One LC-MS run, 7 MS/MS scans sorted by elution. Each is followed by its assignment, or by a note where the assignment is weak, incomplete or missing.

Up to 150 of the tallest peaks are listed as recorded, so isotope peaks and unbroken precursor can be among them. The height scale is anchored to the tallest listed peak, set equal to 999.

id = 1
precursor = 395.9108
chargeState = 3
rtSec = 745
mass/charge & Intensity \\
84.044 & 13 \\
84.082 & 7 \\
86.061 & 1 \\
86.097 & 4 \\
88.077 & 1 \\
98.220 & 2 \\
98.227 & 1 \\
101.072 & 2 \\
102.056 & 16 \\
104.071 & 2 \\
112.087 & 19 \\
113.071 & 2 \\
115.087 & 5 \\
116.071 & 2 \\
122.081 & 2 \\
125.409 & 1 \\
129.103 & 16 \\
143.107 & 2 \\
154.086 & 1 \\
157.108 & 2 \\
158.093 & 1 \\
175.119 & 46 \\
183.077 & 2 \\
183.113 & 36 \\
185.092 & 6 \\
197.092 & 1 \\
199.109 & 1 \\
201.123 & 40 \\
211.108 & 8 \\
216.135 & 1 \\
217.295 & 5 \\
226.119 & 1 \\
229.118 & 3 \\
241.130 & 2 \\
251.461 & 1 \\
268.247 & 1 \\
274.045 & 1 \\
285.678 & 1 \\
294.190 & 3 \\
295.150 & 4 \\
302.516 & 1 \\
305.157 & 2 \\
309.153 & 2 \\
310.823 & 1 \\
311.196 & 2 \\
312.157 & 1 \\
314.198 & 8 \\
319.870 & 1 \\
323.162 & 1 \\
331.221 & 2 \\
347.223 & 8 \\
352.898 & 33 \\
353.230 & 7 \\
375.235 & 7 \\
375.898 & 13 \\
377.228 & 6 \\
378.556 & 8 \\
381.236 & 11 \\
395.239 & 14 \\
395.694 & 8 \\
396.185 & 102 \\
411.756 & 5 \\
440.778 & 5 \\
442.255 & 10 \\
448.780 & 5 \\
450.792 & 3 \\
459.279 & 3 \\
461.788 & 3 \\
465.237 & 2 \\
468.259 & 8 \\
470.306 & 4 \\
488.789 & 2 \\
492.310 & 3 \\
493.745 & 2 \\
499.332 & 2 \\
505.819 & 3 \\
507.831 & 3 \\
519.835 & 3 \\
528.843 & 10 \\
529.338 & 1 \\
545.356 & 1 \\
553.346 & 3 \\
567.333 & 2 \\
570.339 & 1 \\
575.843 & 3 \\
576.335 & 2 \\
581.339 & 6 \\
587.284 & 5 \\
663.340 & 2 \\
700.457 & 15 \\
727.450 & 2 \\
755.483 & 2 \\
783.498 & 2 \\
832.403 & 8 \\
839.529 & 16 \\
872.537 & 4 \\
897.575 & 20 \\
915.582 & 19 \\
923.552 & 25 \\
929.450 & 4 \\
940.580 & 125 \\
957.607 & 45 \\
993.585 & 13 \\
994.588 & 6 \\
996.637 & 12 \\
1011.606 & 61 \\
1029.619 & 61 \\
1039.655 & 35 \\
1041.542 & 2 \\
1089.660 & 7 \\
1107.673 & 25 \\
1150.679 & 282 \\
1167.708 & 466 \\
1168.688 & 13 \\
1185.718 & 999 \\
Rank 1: EVTRLKQRR
Probability correct: 90%
Molecular formula: C49H92N20O14; Share of listed intensity explained: 55%; Measured neutral mass: 1184.711 Da
Fragment ions:
- 84.044: immonium E-H2O
- 84.082: immonium K-NH3
- 86.097: immonium L/I
- 101.072: immonium Q
- 102.056: a1
- 112.087: immonium R-NH3
- 157.108: y1-H2O
- 158.093: y1-NH3
- 175.119: y1
- 201.123: a2
- 211.108: b2-H2O
- 229.118: b2
- 285.678: y4-NH3++
- 294.190: y4++
- 312.157: b3-H2O
- 314.198: y2-NH3
- 331.221: y2
- 352.898: y8+++
- 353.230: y8+++ M+1
- 442.255: y3-NH3
- 459.279: y3
- 468.259: b4-H2O
- 470.306: y7-H2O++
- 519.835: y8-H2O++
- 528.843: y8++
- 570.339: y4-NH3
- 581.339: b5-H2O
- 700.457: y5
- 727.450: b6
- 839.529: y6-NH3
- 940.580: y7-NH3
- 957.607: y7
- 993.585: b8-H2O
- 994.588: b8-H2O M+1
- 1011.606: b8
- 1039.655: y8-NH3
- 1185.718: precursor

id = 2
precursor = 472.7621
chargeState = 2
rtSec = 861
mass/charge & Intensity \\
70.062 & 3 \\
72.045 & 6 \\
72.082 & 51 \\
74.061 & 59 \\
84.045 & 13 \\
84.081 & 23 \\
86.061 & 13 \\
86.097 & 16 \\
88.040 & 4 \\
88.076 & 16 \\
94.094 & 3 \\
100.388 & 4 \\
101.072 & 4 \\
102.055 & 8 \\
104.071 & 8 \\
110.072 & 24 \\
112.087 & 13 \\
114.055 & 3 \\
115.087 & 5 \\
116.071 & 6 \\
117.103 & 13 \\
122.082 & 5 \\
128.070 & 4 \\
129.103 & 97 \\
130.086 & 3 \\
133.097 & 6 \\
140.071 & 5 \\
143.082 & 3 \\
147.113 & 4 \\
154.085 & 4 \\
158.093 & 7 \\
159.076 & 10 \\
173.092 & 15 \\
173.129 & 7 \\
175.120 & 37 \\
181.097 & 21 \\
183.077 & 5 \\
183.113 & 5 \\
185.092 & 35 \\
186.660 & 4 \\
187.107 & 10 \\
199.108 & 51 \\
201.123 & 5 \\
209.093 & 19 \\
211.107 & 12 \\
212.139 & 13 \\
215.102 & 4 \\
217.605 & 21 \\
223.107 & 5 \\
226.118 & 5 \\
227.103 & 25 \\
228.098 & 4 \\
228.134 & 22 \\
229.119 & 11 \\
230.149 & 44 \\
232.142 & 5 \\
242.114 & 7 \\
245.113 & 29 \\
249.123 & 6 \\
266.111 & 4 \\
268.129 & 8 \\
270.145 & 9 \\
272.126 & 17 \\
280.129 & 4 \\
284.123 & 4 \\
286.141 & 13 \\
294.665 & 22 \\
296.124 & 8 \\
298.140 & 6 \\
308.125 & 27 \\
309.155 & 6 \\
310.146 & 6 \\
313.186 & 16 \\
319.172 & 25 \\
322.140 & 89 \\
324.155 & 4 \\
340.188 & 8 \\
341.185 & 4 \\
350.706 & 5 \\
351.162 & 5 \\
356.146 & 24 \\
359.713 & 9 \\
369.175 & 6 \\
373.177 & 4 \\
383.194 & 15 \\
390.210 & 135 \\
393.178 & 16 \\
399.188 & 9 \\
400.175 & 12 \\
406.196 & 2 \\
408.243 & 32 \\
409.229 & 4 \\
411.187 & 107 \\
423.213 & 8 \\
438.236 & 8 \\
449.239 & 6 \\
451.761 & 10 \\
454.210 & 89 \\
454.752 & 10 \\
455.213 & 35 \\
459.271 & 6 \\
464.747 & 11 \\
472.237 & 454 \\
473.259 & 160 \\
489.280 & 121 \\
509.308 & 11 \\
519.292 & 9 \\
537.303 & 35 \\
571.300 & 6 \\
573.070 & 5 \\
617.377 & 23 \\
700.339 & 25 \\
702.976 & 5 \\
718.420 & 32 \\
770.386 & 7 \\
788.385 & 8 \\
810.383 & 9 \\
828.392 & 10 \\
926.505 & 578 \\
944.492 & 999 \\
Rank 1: EPTKVASGR
Probability correct: 99%
Molecular formula: C39H69N13O14; Share of listed intensity explained: 18%; Protein match: Neuron navigator 1 (NAV1, Q8NEY1); Measured neutral mass: 943.510 Da
Fragment ions:
- 72.082: immonium V
- 74.061: immonium T
- 84.045: immonium E-H2O
- 84.081: immonium K-NH3
- 102.055: a1
- 112.087: immonium R-NH3
- 158.093: y1-NH3
- 175.120: y1
- 199.108: a2
- 209.093: b2-H2O
- 227.103: b2
- 232.142: y2
- 310.146: b3-H2O
- 319.172: y3
- 350.706: y7-H2O++
- 359.713: y7++
- 373.177: y4-NH3
- 390.210: y4
- 408.243: y8++
- 438.236: b4-H2O
- 489.280: y5
- 537.303: b5-H2O
- 617.377: y6
- 718.420: y7

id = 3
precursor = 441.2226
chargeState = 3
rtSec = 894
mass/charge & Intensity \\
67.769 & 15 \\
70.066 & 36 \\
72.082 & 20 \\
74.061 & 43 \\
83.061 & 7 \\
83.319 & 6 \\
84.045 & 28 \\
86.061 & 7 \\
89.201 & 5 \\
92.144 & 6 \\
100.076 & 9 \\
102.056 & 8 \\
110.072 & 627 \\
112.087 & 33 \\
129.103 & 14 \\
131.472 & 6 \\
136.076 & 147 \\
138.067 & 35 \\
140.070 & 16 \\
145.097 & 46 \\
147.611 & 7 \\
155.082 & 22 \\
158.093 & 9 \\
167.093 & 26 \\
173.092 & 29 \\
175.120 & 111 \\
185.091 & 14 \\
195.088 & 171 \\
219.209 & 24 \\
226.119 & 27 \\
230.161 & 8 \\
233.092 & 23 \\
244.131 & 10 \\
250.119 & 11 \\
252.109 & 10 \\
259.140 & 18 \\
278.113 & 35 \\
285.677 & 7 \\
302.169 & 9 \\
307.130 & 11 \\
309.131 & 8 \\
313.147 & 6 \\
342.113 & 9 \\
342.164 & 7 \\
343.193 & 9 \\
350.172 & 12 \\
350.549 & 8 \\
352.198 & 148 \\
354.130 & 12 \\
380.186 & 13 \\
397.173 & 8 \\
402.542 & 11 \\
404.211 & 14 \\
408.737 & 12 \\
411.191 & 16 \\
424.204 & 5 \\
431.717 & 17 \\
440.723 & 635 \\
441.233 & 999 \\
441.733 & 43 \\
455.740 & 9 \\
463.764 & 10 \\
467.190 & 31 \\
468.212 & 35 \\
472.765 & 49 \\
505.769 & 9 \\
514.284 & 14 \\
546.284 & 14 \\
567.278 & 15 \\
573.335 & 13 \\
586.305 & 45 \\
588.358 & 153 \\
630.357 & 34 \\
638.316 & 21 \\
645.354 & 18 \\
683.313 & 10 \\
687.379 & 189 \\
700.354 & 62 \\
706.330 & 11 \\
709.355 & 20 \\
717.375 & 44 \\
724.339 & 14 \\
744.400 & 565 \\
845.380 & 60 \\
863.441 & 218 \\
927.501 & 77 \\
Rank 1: ETM(ox)QIDERKR
Probability correct: 99%
Molecular formula: C52H92N18O20S; Share of listed intensity explained: 14%; Protein match: Pre-mRNA-splicing factor SLU7 (SLU7, O95391); Measured neutral mass: 1320.646 Da
Fragment ions:
- 74.061: immonium T
- 84.045: immonium E-H2O
- 102.056: a1
- 112.087: immonium R-NH3
- 158.093: y1-NH3
- 175.120: y1
- 230.161: y3++
- 285.677: y4-H2O++
- 343.193: y5-H2O++
- 352.198: y5++
- 408.737: y6++
- 463.764: y7-H2O++
- 472.765: y7++
- 514.284: y8-CH4SO++
- 546.284: y8++
- 588.358: y4
- 927.501: y7-NH3

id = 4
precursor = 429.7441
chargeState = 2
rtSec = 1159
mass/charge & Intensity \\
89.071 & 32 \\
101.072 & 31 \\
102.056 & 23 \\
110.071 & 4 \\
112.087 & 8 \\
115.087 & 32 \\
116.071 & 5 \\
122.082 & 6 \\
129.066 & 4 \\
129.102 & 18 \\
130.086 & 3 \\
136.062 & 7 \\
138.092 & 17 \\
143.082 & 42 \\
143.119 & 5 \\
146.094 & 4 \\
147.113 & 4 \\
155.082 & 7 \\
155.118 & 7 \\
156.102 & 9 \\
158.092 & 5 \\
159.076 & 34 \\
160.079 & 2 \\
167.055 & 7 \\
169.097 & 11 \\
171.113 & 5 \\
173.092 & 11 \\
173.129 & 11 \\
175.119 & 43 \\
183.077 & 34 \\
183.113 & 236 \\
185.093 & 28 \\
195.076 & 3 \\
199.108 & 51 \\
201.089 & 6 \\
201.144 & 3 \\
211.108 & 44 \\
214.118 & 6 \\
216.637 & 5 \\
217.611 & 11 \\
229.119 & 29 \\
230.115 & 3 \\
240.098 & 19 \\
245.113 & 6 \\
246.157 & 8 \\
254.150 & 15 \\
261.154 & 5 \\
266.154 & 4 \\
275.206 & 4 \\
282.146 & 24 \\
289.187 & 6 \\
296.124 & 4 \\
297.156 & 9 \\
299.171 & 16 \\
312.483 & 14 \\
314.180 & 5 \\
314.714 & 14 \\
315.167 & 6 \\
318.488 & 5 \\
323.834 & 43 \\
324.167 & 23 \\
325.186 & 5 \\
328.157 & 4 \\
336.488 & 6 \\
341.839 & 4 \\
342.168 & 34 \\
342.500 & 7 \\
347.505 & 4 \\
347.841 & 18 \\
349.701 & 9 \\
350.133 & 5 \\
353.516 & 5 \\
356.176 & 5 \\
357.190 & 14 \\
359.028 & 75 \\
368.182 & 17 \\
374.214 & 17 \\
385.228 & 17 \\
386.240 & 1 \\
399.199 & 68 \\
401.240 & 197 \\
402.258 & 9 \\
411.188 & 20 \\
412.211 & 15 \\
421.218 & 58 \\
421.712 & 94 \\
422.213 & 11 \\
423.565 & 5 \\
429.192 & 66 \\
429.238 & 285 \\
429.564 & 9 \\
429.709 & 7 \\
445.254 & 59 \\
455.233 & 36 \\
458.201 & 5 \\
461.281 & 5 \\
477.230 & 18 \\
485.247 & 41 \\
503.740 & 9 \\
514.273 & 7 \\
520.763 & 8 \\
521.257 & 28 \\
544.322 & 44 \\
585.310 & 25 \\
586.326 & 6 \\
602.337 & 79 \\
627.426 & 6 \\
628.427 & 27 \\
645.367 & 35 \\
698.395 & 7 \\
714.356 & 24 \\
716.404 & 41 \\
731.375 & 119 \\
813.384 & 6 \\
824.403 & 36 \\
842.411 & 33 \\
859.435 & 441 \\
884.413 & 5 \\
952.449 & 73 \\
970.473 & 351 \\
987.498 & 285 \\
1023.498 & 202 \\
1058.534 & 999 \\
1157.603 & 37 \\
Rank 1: AAATVAAQR
Probability correct: 90%
Molecular formula: C35H63N13O12; Share of listed intensity explained: 8%; Protein match: Angiomotin (AMOT, Q4VCS5); Measured neutral mass: 857.474 Da
Fragment ions:
- 101.072: immonium Q
- 112.087: immonium R-NH3
- 115.087: a2
- 143.082: b2
- 158.092: y1-NH3
- 175.119: y1
- 214.118: b3
- 297.156: b4-H2O
- 314.180: y6-H2O++
- 315.167: b4
- 349.701: y7-H2O++
- 357.190: y3-NH3
- 374.214: y3
- 445.254: y4
- 544.322: y5
- 645.367: y6
- 698.395: y7-H2O
- 716.404: y7

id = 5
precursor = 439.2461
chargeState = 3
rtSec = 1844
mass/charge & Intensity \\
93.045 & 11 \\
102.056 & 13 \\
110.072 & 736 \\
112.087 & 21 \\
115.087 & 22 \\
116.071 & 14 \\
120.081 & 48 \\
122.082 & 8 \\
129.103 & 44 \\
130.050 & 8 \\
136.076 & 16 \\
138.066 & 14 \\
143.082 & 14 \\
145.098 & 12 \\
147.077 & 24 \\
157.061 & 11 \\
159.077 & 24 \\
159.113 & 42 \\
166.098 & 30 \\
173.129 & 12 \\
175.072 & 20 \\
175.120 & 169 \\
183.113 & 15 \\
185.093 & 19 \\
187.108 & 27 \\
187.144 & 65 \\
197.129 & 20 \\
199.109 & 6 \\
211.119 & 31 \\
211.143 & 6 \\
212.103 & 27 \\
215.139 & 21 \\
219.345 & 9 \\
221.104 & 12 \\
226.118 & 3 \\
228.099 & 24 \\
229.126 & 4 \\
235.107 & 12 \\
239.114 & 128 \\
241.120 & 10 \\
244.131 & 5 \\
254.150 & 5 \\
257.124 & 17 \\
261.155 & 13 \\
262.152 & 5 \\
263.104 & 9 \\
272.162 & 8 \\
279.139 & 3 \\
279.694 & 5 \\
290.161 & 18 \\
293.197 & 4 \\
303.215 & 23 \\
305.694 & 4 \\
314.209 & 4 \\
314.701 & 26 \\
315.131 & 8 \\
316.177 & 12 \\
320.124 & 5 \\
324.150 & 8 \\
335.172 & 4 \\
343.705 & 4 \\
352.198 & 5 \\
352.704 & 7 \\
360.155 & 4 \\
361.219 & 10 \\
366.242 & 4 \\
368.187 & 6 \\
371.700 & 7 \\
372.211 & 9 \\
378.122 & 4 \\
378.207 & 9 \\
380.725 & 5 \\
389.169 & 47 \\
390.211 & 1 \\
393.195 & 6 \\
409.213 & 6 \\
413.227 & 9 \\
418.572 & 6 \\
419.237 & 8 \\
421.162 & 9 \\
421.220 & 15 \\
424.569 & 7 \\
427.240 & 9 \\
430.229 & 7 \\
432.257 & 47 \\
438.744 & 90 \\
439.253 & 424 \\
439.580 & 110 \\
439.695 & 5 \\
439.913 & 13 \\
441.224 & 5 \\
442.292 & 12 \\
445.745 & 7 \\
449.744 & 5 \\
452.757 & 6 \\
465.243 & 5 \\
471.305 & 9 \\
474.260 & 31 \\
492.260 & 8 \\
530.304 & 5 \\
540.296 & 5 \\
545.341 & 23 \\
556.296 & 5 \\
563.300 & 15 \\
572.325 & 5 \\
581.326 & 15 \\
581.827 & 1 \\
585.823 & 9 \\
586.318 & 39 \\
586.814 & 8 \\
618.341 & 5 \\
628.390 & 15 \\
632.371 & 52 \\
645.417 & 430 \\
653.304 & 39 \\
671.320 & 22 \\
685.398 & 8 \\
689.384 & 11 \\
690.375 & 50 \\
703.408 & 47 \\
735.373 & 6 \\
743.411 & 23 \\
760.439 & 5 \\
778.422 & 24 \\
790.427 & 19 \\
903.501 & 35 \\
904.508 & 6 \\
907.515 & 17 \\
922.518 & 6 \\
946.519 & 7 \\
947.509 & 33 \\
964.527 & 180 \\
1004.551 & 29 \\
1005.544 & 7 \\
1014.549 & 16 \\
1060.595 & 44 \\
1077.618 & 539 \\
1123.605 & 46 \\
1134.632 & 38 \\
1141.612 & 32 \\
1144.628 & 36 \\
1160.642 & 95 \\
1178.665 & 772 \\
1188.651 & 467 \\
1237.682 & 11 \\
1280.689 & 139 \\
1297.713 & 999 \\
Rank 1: HTLGFDSVRKR
Probability correct: 99%
Molecular formula: C57H94N20O16; Share of listed intensity explained: 51%; Protein match: Phospholipid-transporting ATPase VA (ATP10A, O60312); Measured neutral mass: 1314.716 Da
Fragment ions:
- 110.072: immonium H
- 112.087: immonium R-NH3
- 120.081: immonium F
- 159.113: SV-CO internal
- 175.120: y1
- 187.108: SV internal
- 187.144: TL-CO internal
- 197.129: TL-H2O internal
- 211.119: a2
- 215.139: TL internal
- 221.104: b2-H2O
- 235.107: FD-CO internal
- 239.114: b2
- 254.150: TLG-H2O internal
- 263.104: FD internal
- 272.162: TLG internal
- 279.694: y4++
- 303.215: y2
- 314.209: y5-H2O++
- 314.701: y5-NH3++
- 320.124: GFD internal
- 352.198: b3
- 372.211: y6-NH3++
- 380.725: y6++
- 442.292: y3-NH3
- 445.745: y7-NH3++
- 471.305: SVRK internal
- 474.260: y8-NH3++
- 530.304: y9-H2O++
- 581.326: y10-NH3++
- 581.827: y10-NH3++ M+1
- 628.390: y5-NH3
- 645.417: y5
- 653.304: b6-H2O
- 671.320: b6
- 743.411: y6-NH3
- 760.439: y6
- 907.515: y7
- 946.519: y8-H2O
- 947.509: y8-NH3
- 964.527: y8
- 1060.595: y9-NH3
- 1077.618: y9
- 1123.605: b10-H2O
- 1141.612: b10
- 1178.665: y10

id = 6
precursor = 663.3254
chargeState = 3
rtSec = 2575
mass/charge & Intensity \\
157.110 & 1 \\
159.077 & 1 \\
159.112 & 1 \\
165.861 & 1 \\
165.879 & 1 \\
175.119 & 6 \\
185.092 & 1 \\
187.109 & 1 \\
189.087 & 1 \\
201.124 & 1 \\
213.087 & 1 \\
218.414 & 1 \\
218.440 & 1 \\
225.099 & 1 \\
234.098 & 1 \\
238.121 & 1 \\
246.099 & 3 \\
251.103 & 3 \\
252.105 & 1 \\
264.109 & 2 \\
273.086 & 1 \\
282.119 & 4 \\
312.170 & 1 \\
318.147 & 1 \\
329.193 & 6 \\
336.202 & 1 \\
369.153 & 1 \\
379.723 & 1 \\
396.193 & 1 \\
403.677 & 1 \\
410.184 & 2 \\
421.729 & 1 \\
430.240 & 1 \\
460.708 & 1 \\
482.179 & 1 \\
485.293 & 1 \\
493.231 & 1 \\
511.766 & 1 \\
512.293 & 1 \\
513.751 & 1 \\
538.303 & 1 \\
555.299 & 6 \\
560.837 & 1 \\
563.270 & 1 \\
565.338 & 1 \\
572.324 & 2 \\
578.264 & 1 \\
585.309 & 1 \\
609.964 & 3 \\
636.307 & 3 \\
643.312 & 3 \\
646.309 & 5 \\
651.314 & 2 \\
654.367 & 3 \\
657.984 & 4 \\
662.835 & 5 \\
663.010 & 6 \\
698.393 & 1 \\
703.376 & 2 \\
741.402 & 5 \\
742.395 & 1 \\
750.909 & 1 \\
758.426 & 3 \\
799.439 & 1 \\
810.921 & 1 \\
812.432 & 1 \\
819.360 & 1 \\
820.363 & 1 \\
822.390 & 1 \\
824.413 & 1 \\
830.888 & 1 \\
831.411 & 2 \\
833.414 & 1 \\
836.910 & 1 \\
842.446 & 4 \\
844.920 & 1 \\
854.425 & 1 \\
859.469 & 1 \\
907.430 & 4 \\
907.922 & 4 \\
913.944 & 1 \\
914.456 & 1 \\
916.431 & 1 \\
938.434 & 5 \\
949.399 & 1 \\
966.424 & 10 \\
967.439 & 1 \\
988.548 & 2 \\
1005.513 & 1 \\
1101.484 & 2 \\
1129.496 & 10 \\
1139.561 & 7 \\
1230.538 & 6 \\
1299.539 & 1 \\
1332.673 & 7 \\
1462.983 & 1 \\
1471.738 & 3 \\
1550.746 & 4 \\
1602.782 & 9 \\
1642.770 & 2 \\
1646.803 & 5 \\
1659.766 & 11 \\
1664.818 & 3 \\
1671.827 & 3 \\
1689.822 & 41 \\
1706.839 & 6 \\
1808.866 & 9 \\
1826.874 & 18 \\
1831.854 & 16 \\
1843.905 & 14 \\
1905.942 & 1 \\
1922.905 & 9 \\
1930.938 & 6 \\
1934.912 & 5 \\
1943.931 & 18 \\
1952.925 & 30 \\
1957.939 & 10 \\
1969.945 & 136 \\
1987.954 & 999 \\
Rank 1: GSHSMRYFYTSVSRPGR
Probability correct: 60%
Measured neutral mass: 1986.954 Da
Fragment ions:
- 157.110: y1-H2O
- 175.119: y1
- 264.109: b3-H2O
- 282.119: b3
- 312.170: y3-NH3
- 329.193: y3
- 336.202: y6++
- 369.153: b4
- 379.723: y7++
- 410.184: b7++
- 421.729: y8-NH3++
- 430.240: y8++
- 482.179: b5-H2O
- 485.293: y4
- 511.766: y9++
- 555.299: y5-NH3
- 572.324: y5
- 585.309: y10++
- 654.367: y6-NH3
- 741.402: y7-NH3
- 758.426: y7
- 819.360: b7
- 820.363: b7 M+1
- 842.446: y8-NH3
- 844.920: y14-H2O++
- 859.469: y8
- 907.430: b16++
- 913.944: y15-NH3++
- 938.434: a8
- 949.399: b8-NH3
- 966.424: b8
- 1005.513: y9-NH3
- 1129.496: b9
- 1230.538: b10
- 1299.539: b11-H2O
- 1332.673: y11
- 1471.738: y12-NH3
- 1602.782: y13-NH3
- 1642.770: b14-NH3
- 1659.766: b14
- 1689.822: y14-NH3
- 1706.839: y14
- 1826.874: y15-NH3
- 1843.905: y15
- 1930.938: y16
- 1987.954: precursor

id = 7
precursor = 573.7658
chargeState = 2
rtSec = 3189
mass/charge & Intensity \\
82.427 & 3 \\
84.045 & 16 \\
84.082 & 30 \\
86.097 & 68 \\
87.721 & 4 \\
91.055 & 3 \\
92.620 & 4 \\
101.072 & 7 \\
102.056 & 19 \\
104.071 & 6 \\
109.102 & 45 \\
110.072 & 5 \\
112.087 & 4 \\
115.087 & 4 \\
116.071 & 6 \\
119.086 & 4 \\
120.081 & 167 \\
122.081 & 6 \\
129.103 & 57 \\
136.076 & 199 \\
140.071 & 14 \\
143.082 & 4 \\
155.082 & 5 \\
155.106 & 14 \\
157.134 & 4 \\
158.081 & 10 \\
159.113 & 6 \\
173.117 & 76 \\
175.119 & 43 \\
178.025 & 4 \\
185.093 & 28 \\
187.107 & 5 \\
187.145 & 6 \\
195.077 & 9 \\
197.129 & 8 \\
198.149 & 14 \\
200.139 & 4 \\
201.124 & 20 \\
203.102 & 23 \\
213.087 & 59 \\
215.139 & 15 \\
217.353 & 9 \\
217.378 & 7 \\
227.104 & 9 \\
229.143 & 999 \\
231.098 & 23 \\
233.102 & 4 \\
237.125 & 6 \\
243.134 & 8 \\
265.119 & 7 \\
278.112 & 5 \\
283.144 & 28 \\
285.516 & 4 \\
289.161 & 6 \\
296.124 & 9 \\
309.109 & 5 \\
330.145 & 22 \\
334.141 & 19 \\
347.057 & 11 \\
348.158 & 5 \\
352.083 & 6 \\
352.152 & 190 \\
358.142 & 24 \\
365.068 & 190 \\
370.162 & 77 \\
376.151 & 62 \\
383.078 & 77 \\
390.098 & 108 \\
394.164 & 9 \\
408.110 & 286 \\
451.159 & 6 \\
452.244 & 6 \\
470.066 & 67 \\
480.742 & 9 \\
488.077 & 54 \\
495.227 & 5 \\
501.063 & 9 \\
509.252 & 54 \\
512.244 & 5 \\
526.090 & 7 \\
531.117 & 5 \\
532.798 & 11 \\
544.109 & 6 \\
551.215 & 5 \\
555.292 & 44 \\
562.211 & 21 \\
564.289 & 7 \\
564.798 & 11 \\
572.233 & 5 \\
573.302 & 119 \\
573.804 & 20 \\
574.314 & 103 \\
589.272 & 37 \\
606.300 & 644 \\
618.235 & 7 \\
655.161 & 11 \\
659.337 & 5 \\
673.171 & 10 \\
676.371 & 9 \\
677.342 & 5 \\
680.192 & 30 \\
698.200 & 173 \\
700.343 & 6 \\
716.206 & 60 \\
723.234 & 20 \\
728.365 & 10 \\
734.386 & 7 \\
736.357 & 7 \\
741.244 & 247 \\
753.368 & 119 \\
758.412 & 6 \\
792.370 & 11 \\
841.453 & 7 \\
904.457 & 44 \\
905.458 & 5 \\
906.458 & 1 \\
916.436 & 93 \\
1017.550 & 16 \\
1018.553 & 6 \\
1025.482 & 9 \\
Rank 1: ETYFPGYNR
Probability correct: 99%
Molecular formula: C53H71N13O16; Share of listed intensity explained: 29%; Protein match: Copper-transporting ATPase 1 (ATP7A, Q04656); Measured neutral mass: 1145.517 Da
Fragment ions:
- 84.045: immonium E-H2O
- 102.056: a1
- 112.087: immonium R-NH3
- 120.081: immonium F
- 136.076: immonium Y
- 175.119: y1
- 203.102: a2
- 213.087: b2-H2O
- 231.098: b2
- 289.161: y2
- 376.151: b3-H2O
- 394.164: b3
- 509.252: y4
- 589.272: y5-NH3
- 606.300: y5
- 753.368: y6
- 916.436: y7

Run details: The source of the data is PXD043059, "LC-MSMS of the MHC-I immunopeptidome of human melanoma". Sampled organism(s): Homo sapiens. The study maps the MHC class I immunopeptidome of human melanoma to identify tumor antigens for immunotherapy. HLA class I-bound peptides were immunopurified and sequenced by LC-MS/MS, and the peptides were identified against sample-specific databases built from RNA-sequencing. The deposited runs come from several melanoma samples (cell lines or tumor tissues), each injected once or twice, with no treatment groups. These peptides were analyzed without prior protease digestion. Source instrument: orbitrap.